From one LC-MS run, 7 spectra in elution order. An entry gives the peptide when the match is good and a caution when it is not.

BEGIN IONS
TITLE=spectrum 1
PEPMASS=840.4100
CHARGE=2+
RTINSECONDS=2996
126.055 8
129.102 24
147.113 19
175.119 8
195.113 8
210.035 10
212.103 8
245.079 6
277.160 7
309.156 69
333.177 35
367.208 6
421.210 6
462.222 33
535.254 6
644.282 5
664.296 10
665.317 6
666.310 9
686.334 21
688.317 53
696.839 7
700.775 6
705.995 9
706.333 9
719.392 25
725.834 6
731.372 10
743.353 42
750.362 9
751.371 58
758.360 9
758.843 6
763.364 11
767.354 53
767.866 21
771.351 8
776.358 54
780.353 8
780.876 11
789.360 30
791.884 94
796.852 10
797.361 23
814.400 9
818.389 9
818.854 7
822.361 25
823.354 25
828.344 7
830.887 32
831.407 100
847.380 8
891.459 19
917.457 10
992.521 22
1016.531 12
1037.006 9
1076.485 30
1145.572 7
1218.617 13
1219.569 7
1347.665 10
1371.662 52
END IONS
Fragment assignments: y(1)-H2O 129.10, y(1) 147.11, b(2) 195.11, internal-PN 212.10, b(3) 309.16, y(3) 333.18, y(4) 462.22, b(5) 535.25, b(6) 664.30, b(12)-H2O(2+) 665.32, internal-PNPEEV 666.31, y(12)(2+) 686.33, y(6) 688.32, y(13)(2+) 743.35, b(14)-H2O(2+) 758.36, b(14)-NH3(2+) 758.84, b(7) 763.36, b(14)(2+) 767.35, y(7)-H2O 771.35, y(7) 789.36, y(14)(2+) 791.88, p-H2O(2+) 831.41, b(8) 891.46, y(8) 917.46, b(9) 992.52, y(9) 1016.53, y(10) 1145.57, b(11) 1218.62, b(12) 1347.67, y(12) 1371.66
Peptide call: PPNPEEVKTPEEGEK - 99%
Chemical formula: C72H114N18O28

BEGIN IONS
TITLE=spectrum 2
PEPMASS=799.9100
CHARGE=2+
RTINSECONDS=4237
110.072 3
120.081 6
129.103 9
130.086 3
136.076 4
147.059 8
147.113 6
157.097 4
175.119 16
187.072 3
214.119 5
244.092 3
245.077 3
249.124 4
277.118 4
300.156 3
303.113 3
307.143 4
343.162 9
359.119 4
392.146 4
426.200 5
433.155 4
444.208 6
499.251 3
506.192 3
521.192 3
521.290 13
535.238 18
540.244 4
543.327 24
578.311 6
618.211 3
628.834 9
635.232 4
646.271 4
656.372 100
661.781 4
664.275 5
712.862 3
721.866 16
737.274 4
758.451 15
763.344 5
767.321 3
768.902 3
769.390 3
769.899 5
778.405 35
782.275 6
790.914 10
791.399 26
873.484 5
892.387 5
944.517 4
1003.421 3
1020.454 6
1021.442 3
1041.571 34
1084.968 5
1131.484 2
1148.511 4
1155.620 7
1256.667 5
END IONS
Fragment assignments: a(1) 129.10, b(1) 157.10, y(1) 175.12, internal-GE 187.07, b(2) 214.12, b(3) 343.16, b(4)-H2O 426.20, b(4) 444.21, internal-PADSK 499.25, y(10)(2+) 521.29, b(5)-H2O 540.24, y(5) 543.33, y(11)(2+) 578.31, y(12)(2+) 628.83, b(14)(2+) 712.86, y(14)(2+) 721.87, y(7) 758.45, p-H2O(2+) 790.91, p-NH3(2+) 791.40, y(8) 873.48, y(9) 944.52, y(10) 1041.57, y(11) 1155.62, y(12) 1256.67
Peptide call: (carb)-LGETNPADSKPGTIR - 99%
Chemical formula: C66H111N21O25

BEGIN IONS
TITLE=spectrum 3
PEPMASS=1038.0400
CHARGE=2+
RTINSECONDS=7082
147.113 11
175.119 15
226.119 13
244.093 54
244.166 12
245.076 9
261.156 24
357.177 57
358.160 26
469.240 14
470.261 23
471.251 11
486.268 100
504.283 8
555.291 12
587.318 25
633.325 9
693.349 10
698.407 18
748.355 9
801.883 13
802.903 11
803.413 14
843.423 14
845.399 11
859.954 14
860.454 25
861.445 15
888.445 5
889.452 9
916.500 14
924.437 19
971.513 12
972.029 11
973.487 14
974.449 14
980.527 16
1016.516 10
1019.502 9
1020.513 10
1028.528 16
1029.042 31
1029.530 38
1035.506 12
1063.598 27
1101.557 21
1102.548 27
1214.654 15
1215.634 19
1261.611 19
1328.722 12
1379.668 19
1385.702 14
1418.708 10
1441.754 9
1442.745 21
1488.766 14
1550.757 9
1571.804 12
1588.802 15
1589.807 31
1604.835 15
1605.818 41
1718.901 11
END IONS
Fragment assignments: y(1) 147.11, internal-PQ 226.12, b(2) 244.09, y(2) 261.16, b(3) 357.18, y(4)-NH3 469.24, b(4) 470.26, y(4) 486.27, internal-LIYN 504.28, y(5) 587.32, b(5) 633.33, y(13)(2+) 803.41, b(7)-NH3 843.42, y(7) 845.40, y(14)(2+) 859.95, b(7) 860.45, y(15)(2+) 916.50, y(16)-H2O(2+) 971.51, y(8) 974.45, y(16)(2+) 980.53, p-H2O(2+) 1029.04, p-NH3(2+) 1029.53, y(9) 1102.55, y(10) 1215.63, y(11) 1328.72, y(12) 1442.75, b(12) 1488.77, b(13)-H2O 1571.80, y(13)-NH3 1588.80, b(13) 1589.81, y(13) 1605.82, y(14) 1718.90
Peptide call: DQLIYNLLKEEQ(deam)TPQNK - 99%
Chemical formula: C91H147N23O32

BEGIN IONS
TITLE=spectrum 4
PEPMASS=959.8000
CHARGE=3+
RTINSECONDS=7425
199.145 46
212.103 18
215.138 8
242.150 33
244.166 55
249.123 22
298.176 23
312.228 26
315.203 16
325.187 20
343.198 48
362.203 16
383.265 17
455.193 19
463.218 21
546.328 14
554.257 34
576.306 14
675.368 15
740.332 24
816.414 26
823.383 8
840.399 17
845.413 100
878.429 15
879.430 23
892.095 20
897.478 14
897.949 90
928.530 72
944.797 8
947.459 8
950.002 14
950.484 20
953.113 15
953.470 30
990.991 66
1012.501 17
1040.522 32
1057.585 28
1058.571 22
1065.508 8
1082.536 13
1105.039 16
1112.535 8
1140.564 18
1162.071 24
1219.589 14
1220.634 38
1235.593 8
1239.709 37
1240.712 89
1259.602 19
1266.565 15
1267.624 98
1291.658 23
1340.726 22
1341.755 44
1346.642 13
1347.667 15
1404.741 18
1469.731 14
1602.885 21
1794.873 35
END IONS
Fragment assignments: b(3) 242.15, y(2) 244.17, a(4) 315.20, b(4)-H2O 325.19, b(4) 343.20, internal-PNNEV 554.26, internal-PNNEVW 740.33, b(9)-H2O 878.43, b(9)-NH3 879.43, y(7) 897.48, y(15)(2+) 897.95, p-H2O(3+) 953.47, y(16)(2+) 990.99, y(8) 1012.50, y(17)(2+) 1040.52, b(10)-NH3 1065.51, b(10) 1082.54, y(18)(2+) 1105.04, y(9) 1140.56, y(19)(2+) 1162.07, y(21)(2+) 1267.62, y(23)(2+) 1346.64, y(12) 1469.73, y(15) 1794.87
Peptide call: ALGTPNNEVWPEVESLQDYKNTFPK isolated at M+1 - 80%; ALGTPN(deam)NEVWPEVESLQDYKNTFPK - 5%
The 1 Da shift has two readings: isotope or deamidation.

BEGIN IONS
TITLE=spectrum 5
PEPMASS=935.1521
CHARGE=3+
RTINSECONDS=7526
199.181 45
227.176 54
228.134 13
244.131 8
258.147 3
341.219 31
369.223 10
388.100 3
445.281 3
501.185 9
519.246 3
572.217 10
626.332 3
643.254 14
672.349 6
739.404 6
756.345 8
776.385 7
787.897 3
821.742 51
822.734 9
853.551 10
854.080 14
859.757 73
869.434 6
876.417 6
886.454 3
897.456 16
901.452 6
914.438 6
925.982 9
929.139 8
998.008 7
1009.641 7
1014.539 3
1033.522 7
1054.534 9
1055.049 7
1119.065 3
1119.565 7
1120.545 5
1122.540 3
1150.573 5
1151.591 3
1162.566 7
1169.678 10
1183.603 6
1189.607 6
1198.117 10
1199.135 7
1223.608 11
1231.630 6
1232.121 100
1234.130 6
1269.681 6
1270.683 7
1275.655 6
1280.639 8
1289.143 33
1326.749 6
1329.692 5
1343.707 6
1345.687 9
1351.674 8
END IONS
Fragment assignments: a(2) 199.18, b(2) 227.18, internal-LN 228.13, y(2)-H2O 258.15, b(3) 341.22, y(4) 519.25, y(6) 776.39, y(13)(2+) 787.90, y(14)(2+) 869.43, y(22)(3+) 897.46, p-H2O(3+) 929.14, y(16)(2+) 998.01, b(17)(2+) 1014.54, y(8) 1033.52, y(18)(2+) 1119.07, y(18)(2+) isotope 1119.57, y(9) 1162.57, y(19)(2+) 1183.60, y(20)-NH3(2+) 1223.61, y(20)(2+) 1232.12, y(10) 1275.66, y(21)-NH3(2+) 1280.64, y(21)(2+) 1289.14, y(22)(2+) 1345.69
Peptide call: ILNPEEIEKYVAEIEKEKEENEK - 99%
Chemical formula: C123H199N29O45

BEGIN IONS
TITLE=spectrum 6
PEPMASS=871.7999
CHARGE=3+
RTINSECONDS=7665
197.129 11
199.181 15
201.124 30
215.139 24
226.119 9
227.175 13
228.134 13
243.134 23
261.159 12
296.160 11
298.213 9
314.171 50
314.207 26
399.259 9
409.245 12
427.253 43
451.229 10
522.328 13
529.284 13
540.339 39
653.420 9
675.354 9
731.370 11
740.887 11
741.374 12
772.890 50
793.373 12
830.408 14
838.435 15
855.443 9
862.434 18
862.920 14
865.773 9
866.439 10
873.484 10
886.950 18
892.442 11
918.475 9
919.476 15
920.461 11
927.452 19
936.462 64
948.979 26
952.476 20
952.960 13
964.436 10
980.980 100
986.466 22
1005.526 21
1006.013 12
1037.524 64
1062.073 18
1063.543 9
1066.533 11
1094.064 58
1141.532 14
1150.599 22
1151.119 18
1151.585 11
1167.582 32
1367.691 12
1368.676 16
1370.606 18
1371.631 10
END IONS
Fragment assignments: internal-PV 197.13, internal-IL-CO 199.18, internal-VT 201.12, a(2) 215.14, internal-IL 227.18, b(2) 243.13, b(3)-H2O 296.16, internal-LAI 298.21, b(3) 314.17, a(4) 399.26, b(4)-H2O 409.25, b(4) 427.25, b(5)-H2O 522.33, b(5) 540.34, b(6) 653.42, y(14)-CH4SO(2+) 740.89, y(14)(2+) 772.89, y(15)(2+) 830.41, p-H2O(3+) 865.77, y(16)(2+) 886.95, y(17)-CH4SO(2+) 920.46, y(18)-CH4SO(2+) 948.98, y(17)(2+) 952.48, y(18)(2+) 980.98, y(19)-CH4SO(2+) 1005.53, y(19)(2+) 1037.52, y(20)(2+) 1094.06, y(21)(2+) 1150.60
Peptide call: ELAILLGMLDPAEKDEKGM(ox)PVTAR - 90%
Chemical formula: C113H193N29O37S2

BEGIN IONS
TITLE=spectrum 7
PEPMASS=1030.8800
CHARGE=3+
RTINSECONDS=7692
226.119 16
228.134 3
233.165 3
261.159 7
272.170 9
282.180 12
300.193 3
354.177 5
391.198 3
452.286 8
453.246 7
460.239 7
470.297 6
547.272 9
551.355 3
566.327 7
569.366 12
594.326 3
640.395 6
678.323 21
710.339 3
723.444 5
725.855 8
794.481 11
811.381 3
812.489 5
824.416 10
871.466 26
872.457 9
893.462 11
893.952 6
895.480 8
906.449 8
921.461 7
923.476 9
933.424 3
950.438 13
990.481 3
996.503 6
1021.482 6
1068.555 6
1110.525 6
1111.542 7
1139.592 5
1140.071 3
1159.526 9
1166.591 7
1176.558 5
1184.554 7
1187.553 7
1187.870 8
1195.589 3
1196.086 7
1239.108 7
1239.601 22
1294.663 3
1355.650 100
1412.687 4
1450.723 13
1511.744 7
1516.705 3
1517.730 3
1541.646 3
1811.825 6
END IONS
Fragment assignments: internal-PQ 226.12, internal-QV 228.13, b(3)-H2O 282.18, b(3) 300.19, internal-PQQ 354.18, b(5)-H2O 452.29, internal-PQQV 453.25, y(4) 460.24, b(5) 470.30, y(5) 547.27, b(6)-H2O 551.36, internal-PQQVL 566.33, b(6) 569.37, b(7) 640.40, y(12)(2+) 678.32, y(6) 710.34, b(8)-H2O 723.44, b(9)-H2O 794.48, y(7) 811.38, b(9) 812.49, y(10) 1159.53, y(22)-NH3(2+) 1166.59, y(12) 1355.65, y(14) 1511.74
Peptide call: VTVLGVATAPQQVLSNGVPVSNFTYSPDTK isolated at M+1 - 50%; VTVLGVATAPQQVLSN(deam)GVPVSNFTYSPDTK - 30%

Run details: Source species: Homo sapiens. Experimental condition: material: glioblastoma cell line cells. Ions fragmented via HCD.